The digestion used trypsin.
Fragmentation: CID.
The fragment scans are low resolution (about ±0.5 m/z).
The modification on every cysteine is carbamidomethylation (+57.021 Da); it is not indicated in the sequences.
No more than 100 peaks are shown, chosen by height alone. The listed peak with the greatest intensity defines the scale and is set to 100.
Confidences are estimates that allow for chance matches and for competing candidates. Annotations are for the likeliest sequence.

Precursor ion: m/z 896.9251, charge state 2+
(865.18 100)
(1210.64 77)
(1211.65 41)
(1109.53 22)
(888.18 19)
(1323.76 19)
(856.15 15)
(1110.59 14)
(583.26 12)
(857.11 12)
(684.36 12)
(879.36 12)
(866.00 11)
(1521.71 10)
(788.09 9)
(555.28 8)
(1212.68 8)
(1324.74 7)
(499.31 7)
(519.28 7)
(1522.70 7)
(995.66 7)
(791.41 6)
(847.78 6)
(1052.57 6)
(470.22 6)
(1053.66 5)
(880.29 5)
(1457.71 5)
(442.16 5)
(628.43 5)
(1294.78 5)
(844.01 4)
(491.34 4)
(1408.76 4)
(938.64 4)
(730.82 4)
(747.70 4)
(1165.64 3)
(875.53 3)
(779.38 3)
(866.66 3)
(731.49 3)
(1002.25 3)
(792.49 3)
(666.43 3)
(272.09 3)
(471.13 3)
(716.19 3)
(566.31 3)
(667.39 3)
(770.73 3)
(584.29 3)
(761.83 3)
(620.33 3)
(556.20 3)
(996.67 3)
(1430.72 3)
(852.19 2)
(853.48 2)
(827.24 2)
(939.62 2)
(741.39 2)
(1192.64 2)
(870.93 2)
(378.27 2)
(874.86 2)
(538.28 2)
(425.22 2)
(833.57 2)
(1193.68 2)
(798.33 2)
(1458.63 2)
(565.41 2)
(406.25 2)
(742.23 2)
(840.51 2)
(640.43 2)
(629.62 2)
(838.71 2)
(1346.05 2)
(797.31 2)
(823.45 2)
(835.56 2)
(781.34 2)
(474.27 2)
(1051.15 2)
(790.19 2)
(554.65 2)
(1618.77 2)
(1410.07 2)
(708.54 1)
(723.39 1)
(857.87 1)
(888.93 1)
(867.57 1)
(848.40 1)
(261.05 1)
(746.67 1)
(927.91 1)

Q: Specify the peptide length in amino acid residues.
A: Length: 16 residues.

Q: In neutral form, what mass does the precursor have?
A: 1791.836 Da, the result of (m/z minus 1.00728) times 2.

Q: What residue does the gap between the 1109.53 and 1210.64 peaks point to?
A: gap=101.11; residue=threonine (T); residue mass=101.05

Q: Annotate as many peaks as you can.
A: y2 at 272.09 | y4 at 499.31 | y5 at 628.43 | y6 at 791.41 | y7 at 938.64 | y8 at 995.66 | y9 at 1052.57 | y10 at 1109.53 | y11 at 1210.64 | y12 at 1323.76 | y14(2+) at 788.09 | b4 at 470.22 | b5 at 583.26 | b6 at 684.36 | b7 at 741.39 | b8 at 798.33 | b11 at 1165.64 | b13 at 1408.76 | b14 at 1521.71 | b15 at 1618.77 | y11-H2O at 1192.64 | b5-NH3 at 566.31 | b6-H2O at 666.43 | b7-H2O at 723.39 | a4 at 442.16 | parent-H2O(2+) at 888.18 | b5 M+1 at 584.29 | y5 M+1 at 629.62 | y6 M+1 at 792.49 | y7 M+1 at 939.62 | y8 M+1 at 996.67 | y10 M+1 at 1110.59 | y11 M+1 at 1211.65 | y12 M+1 at 1324.74 | b14 M+1 at 1522.70

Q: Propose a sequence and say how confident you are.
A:
- AM(+15.99)NHITGGGFYENIPR: secure, 99%

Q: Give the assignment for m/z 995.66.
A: m/z 995.66 is y8: the last 8 residues (GFYENIPR), charge 1+.

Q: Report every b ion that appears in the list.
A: b4, b5, b6, b7, b8, b11, b13, b14 and b15.